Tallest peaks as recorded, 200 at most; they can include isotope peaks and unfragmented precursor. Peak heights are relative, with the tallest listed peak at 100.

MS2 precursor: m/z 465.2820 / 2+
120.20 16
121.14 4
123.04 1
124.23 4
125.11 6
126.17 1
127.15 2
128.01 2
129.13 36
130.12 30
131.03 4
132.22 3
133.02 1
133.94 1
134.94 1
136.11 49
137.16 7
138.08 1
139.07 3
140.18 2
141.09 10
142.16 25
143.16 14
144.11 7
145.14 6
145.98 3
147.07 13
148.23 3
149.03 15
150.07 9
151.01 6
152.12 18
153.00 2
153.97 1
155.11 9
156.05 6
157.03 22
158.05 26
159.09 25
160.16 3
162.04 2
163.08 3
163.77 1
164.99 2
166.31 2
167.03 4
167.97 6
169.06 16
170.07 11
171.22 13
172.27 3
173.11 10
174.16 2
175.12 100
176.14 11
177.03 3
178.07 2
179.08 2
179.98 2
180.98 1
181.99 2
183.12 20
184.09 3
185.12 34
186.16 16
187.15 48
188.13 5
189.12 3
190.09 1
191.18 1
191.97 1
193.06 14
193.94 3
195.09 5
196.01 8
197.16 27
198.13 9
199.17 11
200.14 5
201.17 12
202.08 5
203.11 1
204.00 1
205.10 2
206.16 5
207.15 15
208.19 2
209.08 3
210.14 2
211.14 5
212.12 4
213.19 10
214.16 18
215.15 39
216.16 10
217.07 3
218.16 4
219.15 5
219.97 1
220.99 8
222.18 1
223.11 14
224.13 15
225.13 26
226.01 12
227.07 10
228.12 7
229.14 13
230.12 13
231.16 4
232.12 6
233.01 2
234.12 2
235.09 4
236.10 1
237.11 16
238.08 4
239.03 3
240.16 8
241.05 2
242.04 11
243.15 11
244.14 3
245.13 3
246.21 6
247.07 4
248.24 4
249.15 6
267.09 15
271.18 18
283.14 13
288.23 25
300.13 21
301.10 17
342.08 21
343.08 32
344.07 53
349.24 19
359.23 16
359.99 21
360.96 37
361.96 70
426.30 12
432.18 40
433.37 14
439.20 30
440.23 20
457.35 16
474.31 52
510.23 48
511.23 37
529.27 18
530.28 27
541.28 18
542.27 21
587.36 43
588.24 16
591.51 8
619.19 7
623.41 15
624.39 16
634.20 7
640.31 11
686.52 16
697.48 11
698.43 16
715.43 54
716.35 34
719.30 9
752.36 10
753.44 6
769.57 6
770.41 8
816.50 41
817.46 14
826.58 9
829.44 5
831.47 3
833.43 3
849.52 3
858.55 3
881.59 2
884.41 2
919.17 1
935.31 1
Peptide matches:
- LTQLWLR	very high, 99%
Chemical formula: C44H72N12O10; Mass error: +0.0 ppm; Matched intensity: 25%; Bonds covered: 6 of 6; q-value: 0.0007; Protein: Acyl-CoA dehydrogenase (MSMEI_6406, I7GB42); Residues: 271-277; Precursor neutral mass: 928.549 Da
Identified fragments: 175.12 y_1 | 715.43 y_5 | 474.31 y_3 | 187.15 a_2 | 587.36 y_4 | 816.50 y_6 | 215.15 b_2 | 343.08 b_3 | 197.16 b_2-H2O | 159.09 Imm-W | 288.23 y_2 | 271.18 y_2-NH3 | 588.24 y_4 M+1 | 624.39 b_5-H2O | 698.43 y_5-NH3 | 817.46 y_6 M+1

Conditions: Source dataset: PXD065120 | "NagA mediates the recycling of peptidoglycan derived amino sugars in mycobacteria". organism=Mycolicibacterium smegmatis. Protease for the digest: trypsin. Instrument = Orbitrap Fusion. Fragment m/z values are accurate only to about 0.5.